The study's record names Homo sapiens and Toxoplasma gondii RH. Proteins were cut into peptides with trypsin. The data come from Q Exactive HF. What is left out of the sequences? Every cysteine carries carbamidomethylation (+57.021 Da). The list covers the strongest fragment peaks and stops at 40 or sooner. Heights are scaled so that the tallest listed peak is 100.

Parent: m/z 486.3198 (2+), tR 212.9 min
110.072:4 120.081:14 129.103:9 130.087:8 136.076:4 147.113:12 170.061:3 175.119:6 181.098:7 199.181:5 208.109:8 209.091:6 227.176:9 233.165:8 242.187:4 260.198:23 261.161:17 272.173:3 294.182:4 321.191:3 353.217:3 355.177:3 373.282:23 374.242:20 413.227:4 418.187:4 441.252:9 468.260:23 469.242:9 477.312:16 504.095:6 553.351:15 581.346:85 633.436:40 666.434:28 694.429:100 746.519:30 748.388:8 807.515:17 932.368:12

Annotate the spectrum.
147.11: y1+ +K; 260.20: y2+ +L; 373.28: y3+ +L; 633.44: y5+ +FL; 746.52: y6+ +L; 129.10: y1-H2O+; 130.09: y1-NH3+; 242.19: y2-H2O+; 208.11: b2-H2O+; 209.09: b2-NH3+; 321.19: b3-H2O+; 468.26: b4-H2O+; 469.24: b4-NH3+; 581.35: b5-H2O+; 694.43: b6-H2O+; 807.52: b7-H2O+; 477.31: precursor-H2O++; 199.18: LL-CO internal; 227.18: LL internal; 233.17: LF-CO internal; 261.16: LF internal; 374.24: LFL internal; 120.08: immonium F

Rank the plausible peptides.
- QPLFLLLK: 99%

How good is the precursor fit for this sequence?
The error is +3.6 ppm, given a calculated m/z of 486.3180.

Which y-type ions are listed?
y1, y2, y3, y5 and y6.